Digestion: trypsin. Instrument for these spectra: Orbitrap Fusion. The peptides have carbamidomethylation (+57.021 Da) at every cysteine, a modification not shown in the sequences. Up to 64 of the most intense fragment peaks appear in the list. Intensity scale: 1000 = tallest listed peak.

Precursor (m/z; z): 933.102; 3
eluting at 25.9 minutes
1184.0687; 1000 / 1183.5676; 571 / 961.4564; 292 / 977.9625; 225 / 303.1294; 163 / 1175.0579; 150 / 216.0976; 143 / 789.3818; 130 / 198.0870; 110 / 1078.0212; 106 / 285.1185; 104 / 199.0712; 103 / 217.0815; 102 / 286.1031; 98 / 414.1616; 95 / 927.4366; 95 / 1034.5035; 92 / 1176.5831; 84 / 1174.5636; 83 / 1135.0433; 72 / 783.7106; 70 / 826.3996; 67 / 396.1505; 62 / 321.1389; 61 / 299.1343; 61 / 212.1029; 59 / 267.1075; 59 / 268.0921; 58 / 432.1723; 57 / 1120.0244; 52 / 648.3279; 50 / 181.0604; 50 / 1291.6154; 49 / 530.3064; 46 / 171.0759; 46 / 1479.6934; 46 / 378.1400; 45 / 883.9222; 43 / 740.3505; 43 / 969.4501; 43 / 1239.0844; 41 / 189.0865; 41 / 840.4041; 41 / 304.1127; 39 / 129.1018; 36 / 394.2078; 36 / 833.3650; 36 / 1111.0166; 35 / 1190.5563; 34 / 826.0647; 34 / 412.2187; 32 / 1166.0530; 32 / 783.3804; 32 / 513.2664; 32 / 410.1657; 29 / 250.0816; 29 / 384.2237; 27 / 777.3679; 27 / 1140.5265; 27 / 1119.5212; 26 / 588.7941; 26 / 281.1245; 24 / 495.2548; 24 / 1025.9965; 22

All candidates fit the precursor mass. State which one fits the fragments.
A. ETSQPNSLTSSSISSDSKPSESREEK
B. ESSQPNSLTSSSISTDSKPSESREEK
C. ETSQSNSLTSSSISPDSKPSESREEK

It is B, ESSQPNSLTSSSISTDSKPSESREEK.

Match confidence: 0.99
Assignments:
- 648.3279: y5
- 777.3679: y6
- 961.4564: y8
- 1176.5831: y10
- 588.7941: y10²⁺
- 1291.6154: y11
- 1479.6934: y13
- 740.3505: y13²⁺
- 840.4041: y15²⁺
- 883.9222: y16²⁺
- 927.4366: y17²⁺
- 977.9625: y18²⁺
- 1034.5035: y19²⁺
- 1078.0212: y20²⁺
- 1135.0433: y21²⁺
- 1183.5676: y22²⁺
- 217.0815: b2
- 304.1127: b3
- 432.1723: b4
- 129.1018: y1-H2O
- 969.4501: y18-NH3²⁺
- 1025.9965: y19-NH3²⁺
- 1174.5636: y22-H2O²⁺
- 1175.0579: y22-NH3²⁺
- 1239.0844: y23-NH3²⁺
- 199.0712: b2-H2O
- 286.1031: b3-H2O
- 414.1616: b4-H2O
- 189.0865: a2
- 198.0870: SQ-H2O internal
- 212.1029: PN internal
- 216.0976: SQ internal
- 281.1245: PNS-H2O internal
- 285.1185: SSQ-H2O internal
- 299.1343: PNS internal
- 303.1294: SSQ internal
- 412.2187: PNSL internal
- 513.2664: PNSLT internal
- 1184.0687: y22²⁺ M+1